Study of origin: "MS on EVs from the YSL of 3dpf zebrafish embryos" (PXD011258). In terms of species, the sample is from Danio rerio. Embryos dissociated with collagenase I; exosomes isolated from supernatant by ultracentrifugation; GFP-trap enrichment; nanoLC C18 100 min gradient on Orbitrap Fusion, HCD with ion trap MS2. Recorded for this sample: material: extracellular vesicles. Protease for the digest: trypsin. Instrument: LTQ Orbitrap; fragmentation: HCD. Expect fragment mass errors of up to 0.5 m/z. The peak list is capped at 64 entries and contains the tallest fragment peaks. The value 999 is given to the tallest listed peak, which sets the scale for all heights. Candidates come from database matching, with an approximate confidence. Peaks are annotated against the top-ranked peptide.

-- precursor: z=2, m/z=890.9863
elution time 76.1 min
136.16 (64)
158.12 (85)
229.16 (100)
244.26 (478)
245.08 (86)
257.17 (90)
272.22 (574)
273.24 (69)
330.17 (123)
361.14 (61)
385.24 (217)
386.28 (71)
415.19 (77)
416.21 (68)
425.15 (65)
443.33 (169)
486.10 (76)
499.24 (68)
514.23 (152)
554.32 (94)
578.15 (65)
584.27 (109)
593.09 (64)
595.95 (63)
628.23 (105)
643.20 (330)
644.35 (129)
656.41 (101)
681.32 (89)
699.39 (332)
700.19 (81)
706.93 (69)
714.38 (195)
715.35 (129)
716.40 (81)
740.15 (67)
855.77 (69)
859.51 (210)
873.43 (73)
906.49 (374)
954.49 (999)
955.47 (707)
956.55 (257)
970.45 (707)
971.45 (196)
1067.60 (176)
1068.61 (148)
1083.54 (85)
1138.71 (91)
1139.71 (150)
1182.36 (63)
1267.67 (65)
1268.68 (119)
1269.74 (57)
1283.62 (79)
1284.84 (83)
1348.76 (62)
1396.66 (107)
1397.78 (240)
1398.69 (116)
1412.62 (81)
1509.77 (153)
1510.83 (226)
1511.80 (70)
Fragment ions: y1-17 at 158.12, a2 at 244.26, y2 or b2 at 272.22, b3 at 385.24, b3+i at 386.28, b4 at 514.23, y5 at 554.32, b5 at 643.20, b5+i at 644.35, b6 at 714.38, b8-18 at 906.49, y9 at 954.49, y9+i at 955.47, y10 at 1067.60, y10+i at 1068.61, y11 at 1138.71, y12 at 1267.67, y13 at 1396.66, y14 or b14 at 1509.77
Possible sequences:
1) [+57.0215]-TIIEEAIPMATGPKPR: moderate